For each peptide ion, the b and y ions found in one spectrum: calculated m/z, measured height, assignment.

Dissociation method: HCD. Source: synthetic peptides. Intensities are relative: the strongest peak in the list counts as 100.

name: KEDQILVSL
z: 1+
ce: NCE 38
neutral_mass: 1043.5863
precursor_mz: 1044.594
mzs: [219.134, 258.145, 373.172, 501.230, 614.314, 727.398, 826.467]
intensities: [10, 67, 63, 58, 100, 47, 11]
annotation: ["y2", "b2", "b3", "b4", "b5", "b6", "b7"]

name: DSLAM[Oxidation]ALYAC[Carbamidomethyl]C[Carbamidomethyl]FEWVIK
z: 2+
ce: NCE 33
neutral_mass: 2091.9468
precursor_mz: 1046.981
mzs: [147.113, 203.066, 260.197, 316.150, 359.265, 387.187, 534.223, 545.345, 605.260, 674.387, 718.344, 821.456, 881.407, 981.486, 1141.517, 1212.554, 1375.617, 1488.701, 1559.739]
intensities: [31, 13, 48, 39, 25, 58, 25, 62, 56, 24, 22, 6, 11, 20, 58, 91, 100, 25, 21]
annotation: ["y1", "b2", "y2", "b3", "y3", "b4", "b5", "y4", "b6", "y5", "b7", "y6", "b8", "y7", "y8", "y9", "y10", "y11", "y12"]

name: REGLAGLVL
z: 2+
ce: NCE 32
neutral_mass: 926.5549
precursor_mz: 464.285
mzs: [132.102, 231.170, 264.150, 292.661, 349.203, 456.257, 527.294, 584.315, 697.399, 796.468]
intensities: [18, 13, 1, 3, 2, 2, 3, 45, 100, 25]
annotation: ["y1", "y2", "b5²⁺", "b6²⁺", "b7²⁺", "b4", "b5", "b6", "b7", "b8"]

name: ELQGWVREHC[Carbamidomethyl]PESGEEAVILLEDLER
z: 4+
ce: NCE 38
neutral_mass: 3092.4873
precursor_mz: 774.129
mzs: [175.119, 243.134, 304.162, 371.193, 417.246, 532.273, 648.301, 661.315, 774.399, 887.483, 897.897, 908.441, 962.418, 997.937, 1000.567, 1135.564, 1295.595]
intensities: [30, 5, 3, 2, 15, 9, 3, 12, 100, 10, 5, 2, 9, 8, 7, 6, 3]
annotation: ["y1", "b2", "y2", "b3", "y3", "y4", "b10²⁺", "y5", "y6", "y7", "b15²⁺", "y23³⁺", "b16²⁺", "b17²⁺", "y8", "b9", "b10"]

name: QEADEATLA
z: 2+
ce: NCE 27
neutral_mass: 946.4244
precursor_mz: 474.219
mzs: [203.139, 258.108, 329.146, 444.173, 573.215, 644.252, 745.300]
intensities: [100, 7, 9, 12, 34, 44, 73]
annotation: ["y2", "b2", "b3", "b4", "b5", "b6", "b7"]

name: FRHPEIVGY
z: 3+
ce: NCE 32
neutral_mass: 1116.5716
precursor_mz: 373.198
mzs: [182.081, 221.121, 239.103, 269.648, 304.177, 334.169, 390.711, 441.236, 538.288, 667.331, 780.415]
intensities: [70, 4, 16, 5, 24, 100, 14, 61, 4, 91, 15]
annotation: ["y1", "b3²⁺", "y2", "b4²⁺", "b2", "b5²⁺", "b6²⁺", "b3", "b4", "b5", "b6"]

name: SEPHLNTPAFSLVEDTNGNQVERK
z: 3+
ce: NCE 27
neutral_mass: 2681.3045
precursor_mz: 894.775
mzs: [147.113, 217.082, 303.214, 415.728, 432.257, 451.194, 474.233, 523.273, 531.325, 547.767, 564.278, 580.786, 591.283, 645.308, 647.825, 659.383, 678.321, 694.842, 751.384, 773.426, 779.368, 794.900, 830.448, 868.434, 869.918, 944.491, 947.458, 952.479, 955.450, 1003.003, 1045.538, 1060.024, 1094.526, 1116.566, 1160.565, 1181.559, 1185.096, 1190.556, 1233.622, 1289.608, 1294.643, 1388.676, 1393.711, 1501.760, 1522.754, 1588.792]
intensities: [3, 15, 32, 6, 19, 38, 20, 30, 9, 11, 41, 14, 20, 18, 6, 8, 21, 11, 9, 10, 30, 22, 33, 17, 5, 36, 25, 91, 5, 41, 45, 100, 16, 100, 46, 31, 19, 5, 16, 85, 23, 46, 8, 11, 8, 12]
annotation: ["y1", "b2", "y2", "y7²⁺", "y3", "b4", "b9²⁺", "y9²⁺", "y4", "b10²⁺", "b5", "y10²⁺", "b11²⁺", "y11²⁺", "b12²⁺", "y5", "b6", "y12²⁺", "y13²⁺", "y6", "b7", "y14²⁺", "y7", "y15²⁺", "b16²⁺", "y8", "b9", "y17²⁺", "b18²⁺", "y18²⁺", "y9", "y19²⁺", "b10", "y20²⁺", "y10", "b11", "y21²⁺", "b22²⁺", "y22²⁺", "y11", "b12", "y12", "b13", "y13", "b14", "y14"]

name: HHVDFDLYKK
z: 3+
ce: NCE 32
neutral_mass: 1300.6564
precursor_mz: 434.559
mzs: [138.066, 147.113, 187.600, 219.639, 245.114, 275.125, 275.208, 276.181, 318.648, 333.695, 374.194, 376.162, 407.229, 432.704, 438.271, 464.742, 489.220, 551.355, 582.806, 636.289, 666.382, 751.316, 813.451, 864.400, 928.477]
intensities: [3, 33, 2, 3, 64, 100, 42, 13, 4, 4, 18, 18, 8, 1, 53, 2, 81, 30, 6, 11, 29, 30, 6, 5, 6]
annotation: ["b2²⁺", "y1", "b3²⁺", "y3²⁺", "b4²⁺", "b2", "y2", "y4²⁺", "b5²⁺", "y5²⁺", "b3", "b6²⁺", "y6²⁺", "b7²⁺", "y3", "y7²⁺", "b4", "y4", "y9²⁺", "b5", "y5", "b6", "y6", "b7", "y7"]

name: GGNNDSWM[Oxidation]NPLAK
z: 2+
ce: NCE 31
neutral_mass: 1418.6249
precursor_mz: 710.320
mzs: [147.113, 218.150, 229.093, 428.287, 458.163, 542.330, 689.365, 875.444, 962.476, 1077.503]
intensities: [65, 57, 30, 100, 23, 38, 68, 87, 81, 51]
annotation: ["y1", "y2", "b3", "y4", "b5", "y5", "y6", "y7", "y8", "y9"]

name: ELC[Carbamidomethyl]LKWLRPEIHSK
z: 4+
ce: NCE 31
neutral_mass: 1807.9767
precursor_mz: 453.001
mzs: [147.113, 186.106, 234.145, 242.648, 327.194, 355.695, 371.204, 389.221, 403.165, 431.919, 433.746, 469.614, 480.267, 484.288, 490.288, 522.957, 525.954, 554.964, 560.652, 583.327, 598.834, 647.375, 663.355, 703.917, 710.383, 719.897, 783.932, 1165.648, 1196.661]
intensities: [16, 12, 40, 23, 2, 4, 21, 2, 1, 25, 10, 16, 3, 6, 38, 100, 1, 16, 16, 100, 5, 31, 1, 8, 9, 10, 3, 1, 2]
annotation: ["y1", "y3²⁺", "y2", "y4²⁺", "y8³⁺", "y6²⁺", "y3", "y9³⁺", "b3", "y10³⁺", "y7²⁺", "y11³⁺", "b11³⁺", "y4", "y8²⁺", "y12³⁺", "b12³⁺", "b13³⁺", "y13³⁺", "y9²⁺", "b9²⁺", "y10²⁺", "b10²⁺", "y11²⁺", "y6", "b11²⁺", "y12²⁺", "y9", "b9"]

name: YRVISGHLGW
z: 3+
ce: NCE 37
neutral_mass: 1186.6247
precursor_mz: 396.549
mzs: [160.589, 205.097, 262.119, 320.172, 375.203, 407.222, 419.240, 512.262, 532.324, 569.283, 619.356, 656.315, 676.378, 813.437]
intensities: [1, 8, 5, 100, 2, 3, 41, 4, 6, 2, 3, 6, 31, 7]
annotation: ["b2²⁺", "y1", "y2", "b2", "y3", "b7²⁺", "b3", "y4", "b4", "y5", "b5", "y6", "b6", "b7"]

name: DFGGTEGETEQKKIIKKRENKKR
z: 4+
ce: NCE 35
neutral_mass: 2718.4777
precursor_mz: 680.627
mzs: [175.119, 263.103, 303.214, 320.124, 377.146, 415.751, 431.309, 438.289, 478.193, 479.799, 480.988, 523.686, 543.846, 545.352, 566.372, 600.388, 607.236, 609.386, 643.069, 656.930, 674.394, 686.083, 705.090, 720.978, 748.104, 781.787, 785.025, 800.794, 819.801, 849.055, 868.824, 913.576, 964.100, 1028.621, 1057.132, 1121.653]
intensities: [45, 56, 2, 18, 7, 2, 1, 1, 3, 3, 1, 1, 5, 3, 2, 9, 1, 3, 19, 13, 2, 6, 59, 16, 33, 21, 11, 28, 100, 13, 1, 11, 18, 6, 19, 2]
annotation: ["y1", "b2", "y2", "b3", "b4", "y6²⁺", "y3", "y10³⁺", "b5", "y7²⁺", "y11³⁺", "y12³⁺", "y8²⁺", "y4", "y13³⁺", "y9²⁺", "b6", "y14³⁺", "y15³⁺", "y10²⁺", "y5", "y16³⁺", "y17³⁺", "y11²⁺", "y18³⁺", "y19³⁺", "y12²⁺", "y20³⁺", "y21³⁺", "y13²⁺", "y22³⁺", "y14²⁺", "y15²⁺", "y16²⁺", "y17²⁺", "y18²⁺"]

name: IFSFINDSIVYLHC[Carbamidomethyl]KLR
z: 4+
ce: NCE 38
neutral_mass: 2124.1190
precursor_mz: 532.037
mzs: [175.119, 261.160, 288.203, 348.192, 357.197, 413.739, 416.298, 495.260, 495.271, 544.296, 544.805, 576.329, 601.347, 608.344, 644.863, 702.377, 713.388, 722.387, 759.398, 815.940, 826.472, 837.414, 924.446, 989.535, 1088.603, 1201.687, 1288.719, 1403.746, 1517.789]
intensities: [24, 43, 9, 32, 64, 38, 15, 78, 78, 1, 77, 66, 15, 5, 15, 9, 100, 1, 10, 4, 59, 3, 1, 65, 35, 5, 2, 1, 1]
annotation: ["y1", "b2", "y2", "b3", "y5²⁺", "y6²⁺", "y3", "b4", "y7²⁺", "y13³⁺", "y8²⁺", "y4", "y9²⁺", "b5", "y10²⁺", "y11²⁺", "y5", "b6", "y12²⁺", "y13²⁺", "y6", "b7", "b8", "y7", "y8", "y9", "y10", "y11", "y12"]

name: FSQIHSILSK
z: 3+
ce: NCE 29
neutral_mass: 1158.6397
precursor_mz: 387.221
mzs: [147.113, 234.145, 235.108, 342.706, 347.229, 399.248, 460.313, 506.793, 547.345, 684.404, 797.488]
intensities: [100, 72, 9, 36, 28, 19, 16, 70, 80, 88, 48]
annotation: ["y1", "y2", "b2", "y6²⁺", "y3", "y7²⁺", "y4", "y9²⁺", "y5", "y6", "y7"]